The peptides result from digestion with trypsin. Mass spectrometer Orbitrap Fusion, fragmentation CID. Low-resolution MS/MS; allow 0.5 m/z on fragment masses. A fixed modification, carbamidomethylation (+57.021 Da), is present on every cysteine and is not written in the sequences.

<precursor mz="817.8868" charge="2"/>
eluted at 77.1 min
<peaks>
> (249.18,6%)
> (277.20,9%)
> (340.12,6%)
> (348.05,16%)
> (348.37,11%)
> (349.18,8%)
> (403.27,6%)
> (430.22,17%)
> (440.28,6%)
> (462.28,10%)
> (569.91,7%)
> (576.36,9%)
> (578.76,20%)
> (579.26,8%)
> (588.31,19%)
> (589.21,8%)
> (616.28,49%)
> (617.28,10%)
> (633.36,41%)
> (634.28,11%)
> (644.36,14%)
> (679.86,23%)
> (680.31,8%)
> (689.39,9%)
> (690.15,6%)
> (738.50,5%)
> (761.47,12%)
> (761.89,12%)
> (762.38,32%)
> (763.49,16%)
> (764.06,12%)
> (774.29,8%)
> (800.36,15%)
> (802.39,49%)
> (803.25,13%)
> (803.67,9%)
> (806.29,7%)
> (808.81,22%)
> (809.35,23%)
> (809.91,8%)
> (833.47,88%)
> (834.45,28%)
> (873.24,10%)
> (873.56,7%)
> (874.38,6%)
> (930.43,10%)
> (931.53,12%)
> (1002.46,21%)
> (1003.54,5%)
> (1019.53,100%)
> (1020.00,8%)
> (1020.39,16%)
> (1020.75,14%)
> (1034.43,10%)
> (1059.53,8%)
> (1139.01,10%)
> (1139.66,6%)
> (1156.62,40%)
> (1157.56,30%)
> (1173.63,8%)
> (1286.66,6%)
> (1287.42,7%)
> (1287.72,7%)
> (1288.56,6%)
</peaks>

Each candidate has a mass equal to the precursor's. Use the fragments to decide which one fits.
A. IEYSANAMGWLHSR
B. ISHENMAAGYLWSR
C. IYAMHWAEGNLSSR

Chosen: C (IYAMHWAEGNLSSR). b and y ions matched to peaks: 1 for A, 2 for B and 22 for C.

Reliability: very high, 99%
Matched peaks: 349.18 (y3); 462.28 (y4); 576.36 (y5); 633.36 (y6); 762.38 (y7); 833.47 (y8); 1019.53 (y9); 1156.62 (y10); 1287.72 (y11); 679.86 (y12 2+); 761.47 (y13 2+); 277.20 (b2); 616.28 (b5); 802.39 (b6); 873.56 (b7); 1002.46 (b8); 1059.53 (b9); 1173.63 (b10); 1286.66 (b11); 1139.66 (y10-NH3); 569.91 (y10-H2O 2+); 249.18 (a2); 588.31 (a5); 774.29 (a6); 808.81 (prec-H2O 2+); 617.28 (b5 isotope); 634.28 (y6 isotope); 763.49 (y7 isotope); 803.25 (b6 isotope); 834.45 (y8 isotope); 1003.54 (b8 isotope); 1157.56 (y10 isotope); 1288.56 (y11 isotope)